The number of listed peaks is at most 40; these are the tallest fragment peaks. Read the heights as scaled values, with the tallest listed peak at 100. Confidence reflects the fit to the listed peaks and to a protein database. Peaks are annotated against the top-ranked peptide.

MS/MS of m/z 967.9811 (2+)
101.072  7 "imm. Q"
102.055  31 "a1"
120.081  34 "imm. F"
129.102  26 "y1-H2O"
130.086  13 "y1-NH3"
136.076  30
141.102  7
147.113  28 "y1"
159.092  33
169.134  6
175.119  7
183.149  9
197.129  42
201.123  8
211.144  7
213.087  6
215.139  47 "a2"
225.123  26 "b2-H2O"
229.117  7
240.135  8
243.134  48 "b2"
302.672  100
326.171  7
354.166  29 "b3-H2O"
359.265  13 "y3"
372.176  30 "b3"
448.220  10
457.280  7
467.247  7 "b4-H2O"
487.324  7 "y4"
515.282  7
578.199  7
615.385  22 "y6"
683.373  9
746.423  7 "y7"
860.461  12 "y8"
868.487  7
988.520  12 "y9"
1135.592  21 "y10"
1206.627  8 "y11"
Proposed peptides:
#1 EIELEDAFQNMGAQLVK: 99%
PTMs: none; Chemical formula: C84H135N21O29S; Share of listed intensity explained: 57%; Bond coverage: 11 of 16

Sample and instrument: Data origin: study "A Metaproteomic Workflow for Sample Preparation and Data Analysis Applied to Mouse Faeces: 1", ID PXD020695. The protease here was trypsin. Tandem mass spectra were obtained on Q Exactive HF by means of HCD fragmentation.